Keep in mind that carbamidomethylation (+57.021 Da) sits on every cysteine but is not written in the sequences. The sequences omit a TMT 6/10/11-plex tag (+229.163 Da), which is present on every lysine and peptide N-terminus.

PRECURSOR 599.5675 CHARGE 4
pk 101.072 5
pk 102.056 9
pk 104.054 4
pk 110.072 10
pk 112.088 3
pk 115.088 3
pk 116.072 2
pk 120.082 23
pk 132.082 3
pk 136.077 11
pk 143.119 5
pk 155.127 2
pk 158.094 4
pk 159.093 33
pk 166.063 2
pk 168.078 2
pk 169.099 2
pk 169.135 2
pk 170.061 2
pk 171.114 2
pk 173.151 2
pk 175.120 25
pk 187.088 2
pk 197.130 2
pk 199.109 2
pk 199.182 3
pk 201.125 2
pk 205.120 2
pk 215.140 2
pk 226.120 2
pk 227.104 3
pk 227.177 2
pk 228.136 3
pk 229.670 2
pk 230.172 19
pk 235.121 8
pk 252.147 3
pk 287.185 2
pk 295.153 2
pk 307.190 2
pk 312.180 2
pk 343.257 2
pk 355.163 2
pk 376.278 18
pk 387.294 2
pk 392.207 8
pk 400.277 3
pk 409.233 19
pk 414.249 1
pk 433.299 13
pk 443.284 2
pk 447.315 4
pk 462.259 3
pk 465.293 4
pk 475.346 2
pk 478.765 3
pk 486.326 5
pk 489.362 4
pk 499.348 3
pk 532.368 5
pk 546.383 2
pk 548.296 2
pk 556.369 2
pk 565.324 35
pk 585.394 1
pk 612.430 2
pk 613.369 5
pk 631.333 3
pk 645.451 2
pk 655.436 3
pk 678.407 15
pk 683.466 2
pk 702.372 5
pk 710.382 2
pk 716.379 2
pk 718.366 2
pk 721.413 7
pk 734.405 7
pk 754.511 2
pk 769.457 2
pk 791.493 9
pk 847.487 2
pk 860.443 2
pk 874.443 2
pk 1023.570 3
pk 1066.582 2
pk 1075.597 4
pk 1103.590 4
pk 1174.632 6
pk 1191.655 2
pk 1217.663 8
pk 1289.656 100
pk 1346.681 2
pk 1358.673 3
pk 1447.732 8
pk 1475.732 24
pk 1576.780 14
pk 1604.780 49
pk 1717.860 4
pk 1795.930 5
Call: GERPGVMFADWELIGVPHR (prob. 0.99)
Calculated mass: 2394.2470 Da
Mass error: -2.5 ppm
Bonds covered: 11 of 18
Order not fixed by the main ion series: G1-M7, G15-V16
Identified fragments:
y1 175.120
y2 312.180
y3 409.233
y3^2+ 205.120
y5 565.324
y6 678.407
y7 791.493
b7^2+ 478.765
b8 1103.590
b9 1174.632
b10 1289.656
b11 1475.732
b12 1604.780
b13 1717.860
y1-NH3 158.094
y2-NH3 295.153
y3-NH3 392.207
y5-NH3 548.296
a8 1075.597
a12 1576.780
internal-IG-CO 143.119
internal-VP-CO 169.135
internal-IG 171.114
internal-VP 197.130
internal-LI-CO 199.182
internal-LI 227.177
internal-PH 235.121
imm E 102.056
imm M 104.054
imm H 110.072
imm R-NH3 112.088
imm F 120.082
imm W 159.093
whole tag 230.172

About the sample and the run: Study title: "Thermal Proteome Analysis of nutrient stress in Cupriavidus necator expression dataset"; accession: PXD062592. Sample origin: Cupriavidus necator H16. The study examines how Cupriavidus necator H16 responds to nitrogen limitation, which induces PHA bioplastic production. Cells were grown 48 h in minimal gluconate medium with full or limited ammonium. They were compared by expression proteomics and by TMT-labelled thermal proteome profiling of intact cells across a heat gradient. Conditions of this sample: strain: H16; material: cells. The digestion used trypsin. MS used: Q Exactive. The software merged each recognised isotope cluster into one peak at charge 1.